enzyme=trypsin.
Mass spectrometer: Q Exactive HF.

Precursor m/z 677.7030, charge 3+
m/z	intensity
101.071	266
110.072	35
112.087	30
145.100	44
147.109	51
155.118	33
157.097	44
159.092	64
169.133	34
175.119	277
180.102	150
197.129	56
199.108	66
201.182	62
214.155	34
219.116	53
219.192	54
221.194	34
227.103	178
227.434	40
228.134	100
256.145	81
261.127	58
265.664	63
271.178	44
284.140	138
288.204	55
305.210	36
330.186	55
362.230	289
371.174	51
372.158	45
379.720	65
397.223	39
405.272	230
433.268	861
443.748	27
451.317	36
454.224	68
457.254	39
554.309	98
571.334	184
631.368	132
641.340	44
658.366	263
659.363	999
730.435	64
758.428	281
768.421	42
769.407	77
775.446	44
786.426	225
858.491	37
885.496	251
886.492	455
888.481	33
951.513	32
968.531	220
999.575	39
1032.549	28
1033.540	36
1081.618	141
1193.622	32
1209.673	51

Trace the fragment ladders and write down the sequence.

The precursor has m/z 677.7030 and charge 3+, which gives a neutral mass of 2030.087 Da.

Beginning at water plus a proton (19.018), read the y ions from the C-terminus:
y1 175.119: +156.101 = R
y2 288.204: +113.085 = L/I
y4 571.334: +283.130 = a gap (could be P + W, in either order)
y5 658.366: +87.032 = S
y6 786.426: +128.060 = Q
y7 885.496: +99.070 = V
y8 1032.549: +147.053 = M(+15.99)
Gap from the last y ion to MH+: 998.55 = a gap, left open

b-ion series, N-terminus onward, starting at 1.007 (a proton):
b1 362.230: +361.223 = G with the terminal +304.21
b2 433.268: +71.038 = A
b4 659.363: +226.095 = a gap (could be E + P, in either order)
b5 758.428: +99.065 = V
b6 886.492: +128.064 = Q
b7 999.575: +113.083 = L/I

What the steps support is [+304.2054]-GA[226.095]VQLM[+15.9949]VQS[283.130]LR; they leave the rest open. L is written for L/I.

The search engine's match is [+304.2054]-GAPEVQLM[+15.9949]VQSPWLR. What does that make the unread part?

Gap 226.095 -> PE (226.095)
Gap 283.130 -> PW (283.132)
Calculated mass 2030.093 Da; observed 2030.087 Da.

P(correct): 0.99
Fragment annotation:
- imm(Q), 101.071
- imm(R-NH3), 112.087
- imm(W), 159.092
- y1, 175.119
- internal PE-CO, 199.108
- internal PE, 227.103
- internal VQ, 228.134
- internal PW-CO, 256.145
- internal LM[+15.9949], 261.127
- y2-NH3, 271.178
- internal PW, 284.140
- y2, 288.204
- intact tag, 305.210
- b1, 362.230
- internal SPW, 371.174
- internal PWL, 397.223
- a2, 405.272
- b2, 433.268
- y3-NH3, 457.254
- y4-NH3, 554.309
- y4, 571.334
- a4, 631.368
- y5-NH3, 641.340
- y5, 658.366
- b4, 659.363
- a5, 730.435
- b5, 758.428
- y6-H2O, 768.421
- y6-NH3, 769.407
- y6, 786.426
- a6, 858.491
- y7, 885.496
- b6, 886.492
- y8-CH4SO, 968.531
- b7, 999.575
- y8, 1032.549
- y9-CH4SO, 1081.618
- y10-CH4SO, 1209.673